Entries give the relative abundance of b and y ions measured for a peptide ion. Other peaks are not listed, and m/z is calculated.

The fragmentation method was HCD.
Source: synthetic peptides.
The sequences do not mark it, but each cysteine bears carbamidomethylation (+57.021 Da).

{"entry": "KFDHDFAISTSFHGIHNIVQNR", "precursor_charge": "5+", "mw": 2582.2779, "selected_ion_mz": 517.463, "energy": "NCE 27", "peakList": [[175.119,8.5,"y1"],[264.632,8.9,"b4²⁺"],[289.162,5.2,"y2"],[322.145,24.9,"b5²⁺"],[391.198,8.2,"b3"],[395.680,18.6,"b6²⁺"],[396.551,8.8,"y10³⁺"],[417.220,55.3,"y3"],[431.198,31.8,"b7²⁺"],[440.741,18.1,"y7²⁺"],[487.740,13.1,"b8²⁺"],[508.267,21.3,"y13³⁺"],[516.289,100.0,"y4"],[525.794,20.9,"y9²⁺"],[528.257,7.6,"b4"],[531.256,9.7,"b9²⁺"],[537.278,39.7,"y14³⁺"],[574.973,25.0,"y15³⁺"],[594.323,37.6,"y10²⁺"],[598.652,13.4,"y16³⁺"],[614.297,30.1,"b16³⁺"],[629.373,19.0,"y5"],[647.674,7.3,"y17³⁺"],[652.311,30.9,"b17³⁺"],[711.373,17.7,"y12²⁺"],[743.416,12.0,"y6"],[761.897,12.7,"y13²⁺"],[805.413,48.4,"y14²⁺"],[852.412,6.6,"b15²⁺"],[861.389,9.1,"b7"],[861.955,7.5,"y15²⁺"],[993.559,11.5,"y8"]]}

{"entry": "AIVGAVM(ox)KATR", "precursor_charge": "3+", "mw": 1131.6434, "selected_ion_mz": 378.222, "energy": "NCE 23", "peakList": [[175.119,0.8,"y1"],[185.128,13.5,"b2"],[238.153,0.1,"y4²⁺"],[276.167,0.6,"y2"],[284.197,0.8,"b3"],[311.671,1.0,"y5²⁺"],[341.218,0.1,"b4"],[347.204,1.7,"y3"],[361.205,2.7,"y6²⁺"],[393.731,2.1,"b8²⁺"],[396.723,4.6,"y7²⁺"],[425.234,35.1,"y8²⁺"],[474.768,100.0,"y9²⁺"],[531.310,1.9,"y10²⁺"],[622.334,2.1,"y5"],[721.403,0.7,"y6"],[786.454,0.1,"b8"],[792.440,0.4,"y7"],[849.461,0.7,"y8"]]}

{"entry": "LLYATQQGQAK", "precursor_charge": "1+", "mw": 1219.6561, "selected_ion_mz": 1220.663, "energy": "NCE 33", "peakList": [[147.113,8.9,"y1"],[218.150,13.6,"y2"],[227.175,50.1,"b2"],[390.239,42.7,"b3"],[403.230,91.6,"y4"],[461.276,38.2,"b4"],[531.289,100.0,"y5"],[562.324,27.5,"b5"],[659.347,54.0,"y6"],[690.382,33.6,"b6"],[760.395,76.1,"y7"],[818.441,29.2,"b7"],[831.432,45.5,"y8"],[875.462,20.8,"b8"],[994.495,66.3,"y9"]]}

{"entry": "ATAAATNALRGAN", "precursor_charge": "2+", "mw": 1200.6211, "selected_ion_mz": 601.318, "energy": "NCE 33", "peakList": [[133.061,12.5,"y1"],[173.092,38.0,"b2"],[244.129,38.1,"b3"],[261.119,2.4,"y3"],[315.166,46.2,"b4"],[386.203,11.2,"b5"],[408.720,2.1,"y8²⁺"],[417.220,19.8,"y4"],[444.238,1.2,"y9²⁺"],[471.262,6.1,"b10²⁺"],[487.251,3.0,"b6"],[499.773,4.0,"b11²⁺"],[530.305,24.3,"y5"],[601.342,33.2,"y6"],[672.331,3.5,"b8"],[715.385,48.6,"y7"],[816.432,100.0,"y8"],[887.469,88.4,"y9"],[958.506,47.4,"y10"],[998.538,2.7,"b11"],[1029.544,35.7,"y11"],[1069.575,3.1,"b12"]]}

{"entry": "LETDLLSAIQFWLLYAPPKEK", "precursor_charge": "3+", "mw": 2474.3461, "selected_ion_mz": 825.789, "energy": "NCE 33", "peakList": [[147.113,5.0,"y1"],[243.134,6.8,"b2"],[459.209,8.1,"b4"],[501.303,7.3,"y4"],[572.293,6.8,"b5"],[598.356,100.0,"y5"],[669.393,26.6,"y6"],[816.961,6.7,"y13²⁺"],[832.456,23.4,"y7"],[852.480,3.9,"y14²⁺"],[945.540,24.7,"y8"],[952.538,4.4,"y16²⁺"],[1058.625,15.8,"y9"],[1244.704,17.5,"y10"],[1391.772,13.8,"y11"],[1519.831,10.6,"y12"]]}

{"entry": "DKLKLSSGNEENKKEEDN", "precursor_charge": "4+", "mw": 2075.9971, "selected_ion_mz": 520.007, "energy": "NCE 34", "peakList": [[133.061,100.0,"y1"],[243.158,1.3,"b4²⁺"],[244.129,47.2,"b2"],[248.088,21.7,"y2"],[299.700,35.6,"b5²⁺"],[343.216,13.1,"b6²⁺"],[357.213,46.3,"b3"],[377.130,4.8,"y3"],[381.685,8.2,"y6²⁺"],[386.732,3.8,"b7²⁺"],[415.243,5.1,"b8²⁺"],[438.707,31.9,"y7²⁺"],[472.264,27.4,"b9²⁺"],[485.308,29.8,"b4"],[493.878,3.2,"y13³⁺"],[503.228,15.7,"y8²⁺"],[506.173,3.1,"y4"],[524.618,3.4,"b14³⁺"],[536.785,41.6,"b10²⁺"],[567.632,9.7,"b15³⁺"],[567.749,6.3,"y9²⁺"],[574.271,27.0,"y15³⁺"],[598.392,13.8,"b5"],[601.307,21.8,"b11²⁺"],[610.646,36.6,"b16³⁺"],[611.966,48.4,"y16³⁺"],[624.771,11.8,"y10²⁺"],[634.268,27.2,"y5"],[648.988,54.7,"b17³⁺"],[653.281,38.9,"y11²⁺"],[654.664,8.7,"y17³⁺"],[658.328,12.5,"b12²⁺"],[685.424,4.8,"b6"],[696.797,64.1,"y12²⁺"],[740.313,87.5,"y13²⁺"],[762.363,9.5,"y6"],[796.855,51.4,"y14²⁺"],[829.478,7.5,"b8"],[850.944,2.0,"b15²⁺"],[860.903,8.5,"y15²⁺"],[876.406,8.9,"y7"],[915.466,2.6,"b16²⁺"],[943.521,6.3,"b9"],[1005.448,3.0,"y8"],[1072.563,4.7,"b10"]]}

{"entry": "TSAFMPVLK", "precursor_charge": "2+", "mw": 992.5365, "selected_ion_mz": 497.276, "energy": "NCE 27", "peakList": [[147.113,5.7,"y1"],[189.087,44.4,"b2"],[260.124,8.1,"b3"],[260.197,6.6,"y2"],[359.265,1.3,"y3"],[367.717,3.6,"y6²⁺"],[403.236,3.3,"y7²⁺"],[407.193,3.6,"b4"],[446.752,3.0,"y8²⁺"],[456.318,38.7,"y4"],[538.233,1.3,"b5"],[587.359,35.5,"y5"],[734.427,65.7,"y6"],[805.464,100.0,"y7"],[847.438,0.5,"b8"],[892.496,22.1,"y8"]]}

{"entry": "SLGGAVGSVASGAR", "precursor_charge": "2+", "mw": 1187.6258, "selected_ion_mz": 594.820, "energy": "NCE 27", "peakList": [[175.119,1.8,"y1"],[201.123,21.2,"b2"],[246.156,0.6,"y2"],[258.145,5.8,"b3"],[303.178,4.1,"y3"],[315.166,5.7,"b4"],[324.177,0.4,"y7²⁺"],[352.688,0.1,"y8²⁺"],[386.203,21.5,"b5"],[390.210,8.0,"y4"],[402.222,3.4,"y9²⁺"],[437.741,1.1,"y10²⁺"],[461.247,17.2,"y5"],[466.251,0.8,"y11²⁺"],[485.272,11.0,"b6"],[494.762,6.5,"y12²⁺"],[542.293,2.0,"b7"],[551.304,2.3,"y13²⁺"],[560.315,9.3,"y6"],[629.325,1.2,"b8"],[647.347,15.0,"y7"],[704.369,100.0,"y8"],[728.394,0.6,"b9"],[799.431,0.5,"b10"],[803.437,38.9,"y9"],[874.474,7.2,"y10"],[886.463,0.2,"b11"],[931.496,6.6,"y11"],[988.517,34.7,"y12"]]}

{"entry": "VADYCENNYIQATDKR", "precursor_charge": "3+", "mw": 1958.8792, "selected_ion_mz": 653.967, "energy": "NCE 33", "peakList": [[152.111,0.6,"y2²⁺"],[171.113,58.1,"b2"],[175.119,27.5,"y1"],[260.148,0.7,"y4²⁺"],[286.140,47.0,"b3"],[295.666,2.1,"y5²⁺"],[303.214,100.0,"y2"],[359.696,3.1,"y6²⁺"],[416.238,3.3,"y7²⁺"],[418.241,11.3,"y3"],[449.203,2.1,"b4"],[497.769,3.0,"y8²⁺"],[519.289,19.3,"y4"],[554.791,4.1,"y9²⁺"],[590.326,47.0,"y5"],[609.234,1.9,"b5"],[611.812,10.4,"y10²⁺"],[676.334,15.5,"y11²⁺"],[718.384,76.0,"y6"],[756.349,38.7,"y12²⁺"],[831.468,43.1,"y7"],[837.881,21.5,"y13²⁺"],[852.319,2.1,"b7"],[895.394,30.5,"y14²⁺"],[930.913,22.1,"y15²⁺"],[966.362,6.7,"b8"],[994.532,16.7,"y8"],[1108.575,9.9,"y9"],[1129.426,2.9,"b9"],[1222.617,12.1,"y10"],[1351.660,8.0,"y11"],[1511.691,2.1,"y12"]]}

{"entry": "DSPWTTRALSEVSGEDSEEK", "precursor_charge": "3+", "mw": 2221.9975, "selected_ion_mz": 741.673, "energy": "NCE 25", "peakList": [[147.113,26.7,"y1"],[203.066,14.2,"b2"],[276.155,5.1,"y2"],[440.680,12.3,"y8²⁺"],[458.220,6.2,"b8²⁺"],[490.214,8.2,"y9²⁺"],[492.230,8.7,"y4"],[514.762,10.2,"b9²⁺"],[558.278,9.2,"b10²⁺"],[607.257,12.3,"y5"],[622.799,21.8,"b11²⁺"],[672.333,11.9,"b12²⁺"],[715.849,13.4,"b13²⁺"],[793.321,61.0,"y7"],[818.887,17.0,"y15²⁺"],[869.411,47.7,"y16²⁺"],[880.353,100.0,"y8"],[962.450,28.3,"y17²⁺"],[979.421,17.5,"y9"],[1010.977,37.7,"y18²⁺"],[1028.516,11.4,"b9"],[1195.496,13.8,"y11"],[1244.591,14.8,"b11"]]}